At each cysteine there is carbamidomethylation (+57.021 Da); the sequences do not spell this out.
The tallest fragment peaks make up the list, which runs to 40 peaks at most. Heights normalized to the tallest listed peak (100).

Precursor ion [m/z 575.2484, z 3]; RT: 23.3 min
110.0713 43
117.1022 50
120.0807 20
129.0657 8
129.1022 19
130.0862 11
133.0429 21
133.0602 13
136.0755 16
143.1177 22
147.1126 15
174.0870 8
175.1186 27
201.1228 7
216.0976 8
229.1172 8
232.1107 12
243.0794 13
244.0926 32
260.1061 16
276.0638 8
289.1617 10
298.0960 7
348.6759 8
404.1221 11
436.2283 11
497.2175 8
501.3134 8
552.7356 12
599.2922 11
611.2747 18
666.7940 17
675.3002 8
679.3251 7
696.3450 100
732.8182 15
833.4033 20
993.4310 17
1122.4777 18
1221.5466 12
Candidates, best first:
* VCN[Deamidated]QVECHPYFNR (90%)
* VCNQ[Deamidated]VECHPYFNR (10%)
Molecular formula: C73H106N22O23S2; Monoisotopic mass: 1722.7243 Da; Bond coverage: 11 of 12; Precursor neutral mass: 1722.723 Da; Residues whose order the peaks leave open: V1-C2
Fragment ions for the leading candidate: 696.35 = y5+ | 110.07 = imm H | 244.09 = int N[Deamidated]Q | 175.12 = y1+ | 133.04 = imm C(cam) | 120.08 = imm F | 833.40 = y6+ | 1122.48 = y8+ | 611.27 = y9++ | 993.43 = y7+ | 666.79 = y10-NH3++ | 136.08 = imm Y | 260.11 = b2+ | 732.82 = y11++ | 552.74 = y8-H2O++ | 1221.55 = y9+ | 232.11 = a2+ | 436.23 = y3+ | 599.29 = y4+ | 404.12 = int CN[Deamidated]Q | 289.16 = y2+ | 216.10 = int N[Deamidated]Q-CO | 229.12 = int VE | 348.68 = y5++ | 497.22 = y7++ | 276.06 = int CN[Deamidated] | 675.30 = y10++ | 298.10 = int CH | 201.12 = int VE-CO | 679.33 = y5-NH3+

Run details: Sample from Homo sapiens. Chromosome-centric human proteome profiling (chromosomes 1, 8 and 20) of two hepatocellular carcinoma cell lines, MHCC97H and HCCLM3. Each cell line lysate was digested, fractionated into 24 reversed-phase fractions and analysed in two technical replicates. The spectra were recorded with HCD fragmentation.